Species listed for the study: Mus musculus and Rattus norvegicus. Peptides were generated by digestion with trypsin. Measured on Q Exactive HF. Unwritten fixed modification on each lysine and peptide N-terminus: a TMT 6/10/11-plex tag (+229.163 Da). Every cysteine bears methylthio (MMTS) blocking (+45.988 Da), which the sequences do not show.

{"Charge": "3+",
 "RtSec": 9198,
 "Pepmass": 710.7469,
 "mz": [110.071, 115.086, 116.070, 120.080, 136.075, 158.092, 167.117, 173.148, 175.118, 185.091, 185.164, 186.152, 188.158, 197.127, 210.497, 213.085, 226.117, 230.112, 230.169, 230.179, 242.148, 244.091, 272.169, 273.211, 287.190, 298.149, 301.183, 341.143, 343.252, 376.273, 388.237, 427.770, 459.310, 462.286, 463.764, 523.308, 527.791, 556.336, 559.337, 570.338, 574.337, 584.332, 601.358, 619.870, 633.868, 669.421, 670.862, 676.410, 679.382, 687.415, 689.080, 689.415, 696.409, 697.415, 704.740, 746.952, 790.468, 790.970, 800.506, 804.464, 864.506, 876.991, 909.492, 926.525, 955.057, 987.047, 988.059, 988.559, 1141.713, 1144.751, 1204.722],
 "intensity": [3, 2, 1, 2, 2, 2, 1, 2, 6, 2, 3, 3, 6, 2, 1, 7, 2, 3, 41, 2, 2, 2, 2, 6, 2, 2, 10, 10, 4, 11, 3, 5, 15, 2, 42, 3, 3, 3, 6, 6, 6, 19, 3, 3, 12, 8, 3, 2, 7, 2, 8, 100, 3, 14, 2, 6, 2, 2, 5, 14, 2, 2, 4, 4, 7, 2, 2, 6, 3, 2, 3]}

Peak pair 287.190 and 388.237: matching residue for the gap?
A residue mass of 101.048, that of threonine (T), matches the observed gap of 101.047.

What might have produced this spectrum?
* GTGRIPDQLVILDM(+15.99)K [99%]

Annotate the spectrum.
mz,ion
230.169,cleaved tag
287.190,b1
301.183,b4²⁺
341.143,internal PDQ
376.273,y1
388.237,b2
459.310,y2-CH4SO
463.764,b7²⁺
523.308,y2
527.791,b8²⁺
574.337,y3-CH4SO
584.332,b9²⁺
601.358,b4
633.868,b10²⁺
687.415,y4-CH4SO
689.415,p-CH4SO³⁺
697.415,b5-NH3
704.740,p-H2O³⁺
746.952,b12²⁺
800.506,y5-CH4SO
804.464,b13²⁺
864.506,y5
909.492,b7-NH3
926.525,b7

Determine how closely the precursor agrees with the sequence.
theoretical_mz=710.7501; error=-4.5 ppm.